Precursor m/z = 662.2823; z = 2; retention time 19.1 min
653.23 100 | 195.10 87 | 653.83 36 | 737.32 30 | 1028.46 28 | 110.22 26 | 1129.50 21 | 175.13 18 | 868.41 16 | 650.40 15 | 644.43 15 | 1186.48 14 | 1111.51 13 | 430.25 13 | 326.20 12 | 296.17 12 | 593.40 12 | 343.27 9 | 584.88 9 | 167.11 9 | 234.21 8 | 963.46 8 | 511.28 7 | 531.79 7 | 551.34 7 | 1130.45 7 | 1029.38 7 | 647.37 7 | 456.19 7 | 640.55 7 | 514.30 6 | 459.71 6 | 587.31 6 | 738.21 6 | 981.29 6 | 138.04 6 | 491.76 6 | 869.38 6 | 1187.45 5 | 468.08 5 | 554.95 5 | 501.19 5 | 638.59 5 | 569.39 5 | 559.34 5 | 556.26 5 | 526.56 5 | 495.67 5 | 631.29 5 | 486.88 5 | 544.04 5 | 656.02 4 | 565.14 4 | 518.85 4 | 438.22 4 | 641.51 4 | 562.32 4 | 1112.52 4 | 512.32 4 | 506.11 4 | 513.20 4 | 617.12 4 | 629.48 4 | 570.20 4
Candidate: HGTC[Carbamidomethyl]MSGYSPAR
ID confidence: 99%
Modifications: carbamidomethylation on C4; Calculated mass: 1322.5496 Da; Mass error: +0.3 ppm; Explained intensity: 64%; Bond coverage: 10 of 11; Order taken from the database: P10-A11
Assigned peaks: a2 at 167.11, y1 at 175.13, b2 at 195.10, b3 at 296.17, y3 at 343.27, y4 at 430.25, b4-H2O at 438.22, b4 at 456.19, a5 at 559.34, y11-H2O++ at 584.88, b5 at 587.31, y5 at 593.40, y6 at 650.40, prec-H2O++ at 653.23, y7 at 737.32, y7 13C at 738.21, y8 at 868.41, y8 13C at 869.38, b9-H2O at 963.46, b9 at 981.29, y9 at 1028.46, y9 13C at 1029.38, y10-H2O at 1111.51, y10 at 1129.50, y10 13C at 1130.45, y11 at 1186.48, y11 13C at 1187.45

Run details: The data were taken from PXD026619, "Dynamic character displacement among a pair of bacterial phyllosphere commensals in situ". The study covers Rhizobium sp. Leaf68 and Sphingomonas sp. Leaf257. Enzymatic digestion was performed using trypsin. Fragmentation by HCD; spectra measured on Orbitrap Fusion. The fragment scans are low resolution (about ±0.5 m/z).